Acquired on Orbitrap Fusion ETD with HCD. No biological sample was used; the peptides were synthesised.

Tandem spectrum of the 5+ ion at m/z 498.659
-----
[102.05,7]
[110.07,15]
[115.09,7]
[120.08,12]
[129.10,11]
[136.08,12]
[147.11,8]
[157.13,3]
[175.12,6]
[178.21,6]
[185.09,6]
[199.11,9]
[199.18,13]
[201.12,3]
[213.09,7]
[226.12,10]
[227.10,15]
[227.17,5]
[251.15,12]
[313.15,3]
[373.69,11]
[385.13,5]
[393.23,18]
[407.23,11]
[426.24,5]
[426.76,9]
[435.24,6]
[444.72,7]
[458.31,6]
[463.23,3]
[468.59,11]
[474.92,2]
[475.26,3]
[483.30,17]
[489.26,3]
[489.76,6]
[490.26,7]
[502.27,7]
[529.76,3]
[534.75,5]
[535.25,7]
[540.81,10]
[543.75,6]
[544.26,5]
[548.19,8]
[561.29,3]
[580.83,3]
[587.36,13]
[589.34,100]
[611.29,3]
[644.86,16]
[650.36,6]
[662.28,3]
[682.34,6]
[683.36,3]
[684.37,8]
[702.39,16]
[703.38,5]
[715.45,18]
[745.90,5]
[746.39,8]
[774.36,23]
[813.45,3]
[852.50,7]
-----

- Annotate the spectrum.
  175.12 (y1), 458.31 (y4), 587.36 (y5), 715.45 (y6), 852.50 (y7), 426.76 (y7²⁺), 483.30 (y8²⁺), 540.81 (y9²⁺), 589.34 (y10²⁺), 393.23 (y10³⁺), 702.39 (y12²⁺), 468.59 (y12³⁺), 745.90 (y13²⁺), 201.12 (b2), 774.36 (b6), 543.75 (b9²⁺), 580.83 (y10-NH3²⁺), 644.86 (y11-H2O²⁺), 534.75 (b9-H2O²⁺), 185.09 (int SP), 199.11 (int PE-CO), 213.09 (int PD), 226.12 (int PQ), 227.10 (int PE), 251.15 (int LH), 313.15 (int PQS), 385.13 (int SHC[+57.0215]), 426.24 (int IPQS), 463.23 (int PDLH), 502.27 (int YIPQ), 548.19 (int SHC[+57.0215]Y), 102.05 (immonium E), 110.07 (immonium H), 136.08 (immonium Y), 535.25 (b9-H2O²⁺ M+1), 544.26 (b9²⁺ M+1)

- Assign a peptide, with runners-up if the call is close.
  ISHC[+57.0215]YIPQSPEPDLHKEALVR
ID confidence: almost certain, 99%

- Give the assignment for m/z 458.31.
  m/z 458.31 = y4; the last 4 residues (ALVR), charge 1+.

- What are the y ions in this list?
  y1, y4, y5, y6, y7, y8, y9, y10, y12 and y13.